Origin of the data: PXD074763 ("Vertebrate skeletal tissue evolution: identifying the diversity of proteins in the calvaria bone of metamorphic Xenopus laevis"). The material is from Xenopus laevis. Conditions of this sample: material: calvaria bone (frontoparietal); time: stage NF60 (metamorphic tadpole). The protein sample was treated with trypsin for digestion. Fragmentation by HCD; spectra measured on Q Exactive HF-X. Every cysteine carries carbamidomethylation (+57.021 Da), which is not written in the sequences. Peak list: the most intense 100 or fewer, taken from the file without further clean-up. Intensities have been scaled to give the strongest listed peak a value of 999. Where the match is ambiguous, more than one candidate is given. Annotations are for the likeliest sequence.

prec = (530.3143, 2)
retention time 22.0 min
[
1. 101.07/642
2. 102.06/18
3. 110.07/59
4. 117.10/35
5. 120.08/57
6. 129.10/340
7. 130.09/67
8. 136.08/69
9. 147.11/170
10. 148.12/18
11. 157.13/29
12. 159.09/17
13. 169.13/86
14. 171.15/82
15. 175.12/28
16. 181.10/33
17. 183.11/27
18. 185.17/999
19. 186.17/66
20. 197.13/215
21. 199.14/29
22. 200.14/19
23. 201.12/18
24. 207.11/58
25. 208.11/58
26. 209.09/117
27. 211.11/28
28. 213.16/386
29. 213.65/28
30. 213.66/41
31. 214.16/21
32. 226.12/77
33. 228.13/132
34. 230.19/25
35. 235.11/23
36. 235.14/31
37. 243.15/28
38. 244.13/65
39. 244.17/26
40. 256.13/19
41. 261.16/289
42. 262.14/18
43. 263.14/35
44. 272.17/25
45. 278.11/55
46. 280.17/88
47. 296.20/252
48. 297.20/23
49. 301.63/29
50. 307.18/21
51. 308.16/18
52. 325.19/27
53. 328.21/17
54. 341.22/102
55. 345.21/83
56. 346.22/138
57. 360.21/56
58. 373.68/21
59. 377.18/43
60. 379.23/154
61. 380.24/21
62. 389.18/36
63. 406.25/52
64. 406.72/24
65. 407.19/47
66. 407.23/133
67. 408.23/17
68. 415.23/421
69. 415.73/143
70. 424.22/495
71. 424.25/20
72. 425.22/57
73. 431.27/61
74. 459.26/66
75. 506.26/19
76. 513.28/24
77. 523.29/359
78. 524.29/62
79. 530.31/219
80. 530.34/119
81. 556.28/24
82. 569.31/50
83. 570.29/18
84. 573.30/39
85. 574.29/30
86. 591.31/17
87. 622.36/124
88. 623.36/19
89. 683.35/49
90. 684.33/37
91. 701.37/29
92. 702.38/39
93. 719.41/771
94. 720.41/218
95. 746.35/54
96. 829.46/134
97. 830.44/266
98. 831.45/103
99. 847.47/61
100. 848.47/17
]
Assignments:
ion	m/z
Imm-Q	101.07
y1-H2O	129.10
y1-NH3	130.09
Imm-Y	136.08
y1	147.11
y1 iso1	148.12
int PV-CO	169.13
int VV-CO	171.15
a2	185.17
a2 iso1	186.17
int PV	197.13
int VV	199.14
int VQ-CO	200.14
b2	213.16
b2 iso1	214.16
int QP	226.12
int VQ	228.13
int VY-CO	235.14
y2-H2O	243.15
y2-NH3	244.13
y2	261.16
int VY	263.14
int YN	278.11
int PVV	296.20
int PVV iso1	297.20
int VQP	325.19
b3	341.22
y6(2+)	360.21
int VYN	377.18
y3-NH3	407.19
y3	424.22
int VQPV	424.25
y3 iso1	425.22
int PVVY	459.26
y4-NH3	506.26
y4	523.29
y4 iso1	524.29
int PVVYN	573.30
y5	622.36
y5 iso1	623.36
y6-NH3	702.38
y6	719.41
y6 iso1	720.41
y7-NH3	830.44
y7-NH3 iso1	831.45
y7	847.47
y7 iso1	848.47
Suggested sequence: LVQPVVYNK
Assignment confidence: 99%
Runners-up: nothing close
Elemental formula: C50H82N12O13
Mass error: +1.5 ppm
Measured neutral mass: 1058.614 Da
Order not shown by the fragments: L1-V2